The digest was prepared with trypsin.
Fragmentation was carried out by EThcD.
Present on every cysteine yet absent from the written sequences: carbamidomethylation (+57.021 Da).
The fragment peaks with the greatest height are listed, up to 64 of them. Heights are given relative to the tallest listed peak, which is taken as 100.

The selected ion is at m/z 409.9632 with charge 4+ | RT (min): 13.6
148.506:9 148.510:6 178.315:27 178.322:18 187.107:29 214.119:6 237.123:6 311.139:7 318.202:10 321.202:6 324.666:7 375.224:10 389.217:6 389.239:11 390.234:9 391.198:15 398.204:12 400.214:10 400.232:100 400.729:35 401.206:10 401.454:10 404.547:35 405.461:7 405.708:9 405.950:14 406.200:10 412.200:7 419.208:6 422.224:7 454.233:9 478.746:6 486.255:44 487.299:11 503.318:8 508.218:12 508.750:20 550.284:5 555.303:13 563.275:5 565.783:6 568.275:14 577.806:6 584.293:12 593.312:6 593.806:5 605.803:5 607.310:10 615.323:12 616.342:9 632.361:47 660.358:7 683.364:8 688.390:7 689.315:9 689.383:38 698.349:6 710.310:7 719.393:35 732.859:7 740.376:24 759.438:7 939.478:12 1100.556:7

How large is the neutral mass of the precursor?
With 1.00728 as the proton mass, (m/z − 1.00728) × 4 = 1635.824 Da.

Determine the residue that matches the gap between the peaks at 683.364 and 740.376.
Delta = 57.012; match: glycine (G) (residue mass 57.021).

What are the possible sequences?
RFFSQGAQRPASER (prob. 99%)

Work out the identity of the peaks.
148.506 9 unknown
148.510 6 unknown
178.315 27 unknown
178.322 18 unknown
187.107 29 unknown
214.119 6 unknown
237.123 6 unknown
311.139 7 unknown
318.202 10 unknown
321.202 6 c2
324.666 7 b5-H2O++
375.224 10 unknown
389.217 6 unknown
389.239 11 unknown
390.234 9 unknown
391.198 15 y3
398.204 12 unknown
400.214 10 unknown
400.232 100 unknown
400.729 35 unknown
401.206 10 unknown
401.454 10 unknown
404.547 35 unknown
405.461 7 prec-H2O++++
405.708 9 prec-NH3++++
405.950 14 unknown
406.200 10 unknown
412.200 7 unknown
419.208 6 unknown
422.224 7 y7++
454.233 9 unknown
478.746 6 unknown
486.255 44 y9++
487.299 11 unknown
503.318 8 unknown
508.218 12 unknown
508.750 20 unknown
550.284 5 y10++
555.303 13 c4
563.275 5 unknown
565.783 6 unknown
568.275 14 unknown
577.806 6 unknown
584.293 12 unknown
593.312 6 unknown
593.806 5 y11++
605.803 5 unknown
607.310 10 unknown
615.323 12 unknown
616.342 9 unknown
632.361 47 unknown
660.358 7 unknown
683.364 8 c5
688.390 7 unknown
689.315 9 unknown
689.383 38 unknown
698.349 6 y6-NH3
710.310 7 unknown
719.393 35 unknown
732.859 7 z13++
740.376 24 c6
759.438 7 unknown
939.478 12 c8
1100.556 7 unknown
Probably co-isolated: VSEIGSVK/2 at m/z 409.74, with b2 187.107, y4 390.234, y5 503.318, y6 632.361, y7 719.393